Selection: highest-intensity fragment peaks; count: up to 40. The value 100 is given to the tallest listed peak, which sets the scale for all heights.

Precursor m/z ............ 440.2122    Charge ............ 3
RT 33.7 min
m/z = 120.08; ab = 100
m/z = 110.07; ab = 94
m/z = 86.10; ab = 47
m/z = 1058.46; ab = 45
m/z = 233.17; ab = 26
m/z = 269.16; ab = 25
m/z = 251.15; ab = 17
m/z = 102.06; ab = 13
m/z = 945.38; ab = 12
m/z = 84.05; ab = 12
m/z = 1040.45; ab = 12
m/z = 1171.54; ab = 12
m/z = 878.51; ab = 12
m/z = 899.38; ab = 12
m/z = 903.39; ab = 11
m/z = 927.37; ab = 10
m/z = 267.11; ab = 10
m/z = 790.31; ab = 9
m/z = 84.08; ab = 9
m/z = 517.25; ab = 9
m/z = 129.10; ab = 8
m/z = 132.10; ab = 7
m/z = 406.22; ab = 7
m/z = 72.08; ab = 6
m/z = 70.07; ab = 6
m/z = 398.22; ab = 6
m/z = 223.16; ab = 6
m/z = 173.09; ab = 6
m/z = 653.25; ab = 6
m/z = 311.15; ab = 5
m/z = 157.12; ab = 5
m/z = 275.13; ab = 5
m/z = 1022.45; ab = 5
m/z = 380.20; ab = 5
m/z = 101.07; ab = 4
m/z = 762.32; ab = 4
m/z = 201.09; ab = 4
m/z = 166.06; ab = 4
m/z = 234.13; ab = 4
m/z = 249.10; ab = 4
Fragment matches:
m/z 84.05: imm(E-H2O)
m/z 86.10: imm(L/I)
m/z 101.07: imm(Q)
m/z 102.06: imm(E)
m/z 110.07: imm(H)
m/z 120.08: imm(F)
m/z 132.10: y1
m/z 233.17: a2
m/z 249.10: int(HE-H2O)
m/z 251.15: y2-H2O
m/z 267.11: int(HE)
m/z 269.16: y2
m/z 275.13: int(HH)
m/z 398.22: b3
m/z 406.22: y3
m/z 517.25: y4-NH3
m/z 903.39: y7-H2O
m/z 1040.45: y8-H2O
m/z 1058.46: y8
m/z 1171.54: y9
Plausible peptides:
1) FLHEEEQHHL, probability 99%
Elemental formula: C59H83N17O18; Monoisotopic mass: 1317.6102 Da; Cleavages seen: 6 of 9; Protein's organism: Homo sapiens; Precursor neutral mass: 1317.615 Da

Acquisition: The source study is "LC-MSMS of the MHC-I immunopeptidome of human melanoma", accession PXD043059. This one is from Homo sapiens. Recorded for this sample: extract: MHC class I immunoprecipitated peptides. No protease step here; the peptides were measured undigested. Instrument of acquisition: orbitrap.